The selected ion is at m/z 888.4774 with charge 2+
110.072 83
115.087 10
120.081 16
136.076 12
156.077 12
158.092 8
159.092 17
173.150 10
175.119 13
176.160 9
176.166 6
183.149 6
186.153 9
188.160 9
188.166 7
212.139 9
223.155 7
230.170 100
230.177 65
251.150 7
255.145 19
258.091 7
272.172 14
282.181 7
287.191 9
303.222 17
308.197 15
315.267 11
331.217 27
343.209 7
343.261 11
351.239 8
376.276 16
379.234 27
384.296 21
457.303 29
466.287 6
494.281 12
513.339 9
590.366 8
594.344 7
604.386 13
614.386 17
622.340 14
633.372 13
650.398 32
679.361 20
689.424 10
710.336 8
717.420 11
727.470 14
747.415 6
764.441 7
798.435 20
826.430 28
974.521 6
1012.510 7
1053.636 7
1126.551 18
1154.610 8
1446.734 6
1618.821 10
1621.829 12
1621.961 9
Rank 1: [TMT6plex]-TYQGFWNPPLAPR
Posterior probability: 0.99
Mods: a TMT 6/10/11-plex tag on the N-terminus
Mass error: +2.5 ppm
Bonds covered: 10 of 12
Taxon: Homo sapiens
Precursor neutral mass: 1774.940 Da
Fragment assignments: immonium F (120.081); immonium Y (136.076); y1-NH3+ (158.092); immonium W (159.092); y1+ (175.119); tag ion (230.170); y2-NH3+ (255.145); y2+ (272.172); internal-PLA (282.181); a1+ (303.222); internal-PPL (308.197); b1+ (331.217); y3+ (343.209); internal-PPLA (379.234); a2+ (466.287); b2+ (494.281); a3+ (594.344); b3+ (622.340); y6-NH3+ (633.372); y6+ (650.398); b4+ (679.361); y7-NH3+ (747.415); y7+ (764.441); a5+ (798.435); b5+ (826.430); b6+ (1012.510); b7+ (1126.551); y10+ (1154.610)

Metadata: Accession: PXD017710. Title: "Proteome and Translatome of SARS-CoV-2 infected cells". Sample from Homo sapiens. Conditions of this sample: run type: fraction series; material: cells; fraction: 7. Peptides were produced with trypsin as the protease. Setup: Q Exactive HF, HCD.